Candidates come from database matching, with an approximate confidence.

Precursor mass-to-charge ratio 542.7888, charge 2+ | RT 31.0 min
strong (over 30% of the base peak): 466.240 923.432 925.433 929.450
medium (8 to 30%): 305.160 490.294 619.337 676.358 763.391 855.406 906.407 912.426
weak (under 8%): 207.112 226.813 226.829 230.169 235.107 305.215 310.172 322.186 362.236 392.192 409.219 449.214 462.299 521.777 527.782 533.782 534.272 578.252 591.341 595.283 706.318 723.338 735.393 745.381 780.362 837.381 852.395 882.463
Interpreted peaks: 322.19 is y(2), 409.22 is y(3), 466.24 is y(4), 595.28 is y(5), 723.34 is y(6), 362.24 is b(1), 490.29 is b(2), 619.34 is b(3), 676.36 is b(4), 763.39 is b(5), 305.16 is y(2)-NH3, 392.19 is y(3)-NH3, 449.21 is y(4)-NH3, 578.25 is y(5)-NH3, 706.32 is y(6)-NH3, 745.38 is b(5)-H2O, 462.30 is a(2), 591.34 is a(3), 735.39 is a(5), 533.78 is precursor-H2O++, 534.27 is precursor-NH3++, 305.22 is intact tag
Peptide call: (tmtpro)-GQEGSFR
Reliability: very high
Not ruled out: nothing close
Mods: a TMTpro tag on the N-terminus | Monoisotopic mass: 1083.5634 Da | Matched intensity: 33% | Bonds covered: 5 of 6 | From protein: Serine protein kinase (prkA, Q6MR70) | Protein positions: 196-202

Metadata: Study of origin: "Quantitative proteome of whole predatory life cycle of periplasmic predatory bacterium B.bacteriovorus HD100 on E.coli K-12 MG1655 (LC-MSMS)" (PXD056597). Organism of origin: Bdellovibrio bacteriovorus HD100. Conditions of this sample: strain: HD100 and K-12 MG1655; material: cell pellet; genotype: wild type; medium: Ca/HEPES buffer. The peptides result from digestion with trypsin. Recorded on Orbitrap Fusion Lumos.